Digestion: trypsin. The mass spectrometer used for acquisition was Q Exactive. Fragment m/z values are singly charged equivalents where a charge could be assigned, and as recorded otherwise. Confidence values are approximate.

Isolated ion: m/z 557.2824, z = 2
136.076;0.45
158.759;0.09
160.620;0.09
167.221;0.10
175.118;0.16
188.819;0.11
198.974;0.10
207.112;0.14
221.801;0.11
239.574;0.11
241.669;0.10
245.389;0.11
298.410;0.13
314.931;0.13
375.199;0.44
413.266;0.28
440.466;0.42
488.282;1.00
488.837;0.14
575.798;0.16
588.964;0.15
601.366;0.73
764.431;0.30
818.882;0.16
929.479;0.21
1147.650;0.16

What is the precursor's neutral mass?
Take the m/z, subtract 1.00728, multiply what remains by 2, and you get 1112.550 Da.

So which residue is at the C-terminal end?
R (arginine).

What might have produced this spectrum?
EGYYILAER 0.99

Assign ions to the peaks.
[(488.282, "y4"), (601.366, "y5"), (136.076, "immonium Y"), (375.199, "y3"), (764.431, "y6"), (175.118, "y1")]

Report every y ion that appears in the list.
y1, y3, y4, y5 and y6.

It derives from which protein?
Midasin (MDN1, A0A1P8AUY4), residues 1291 to 1299; the same sequence is also encoded elsewhere (other genes: 4).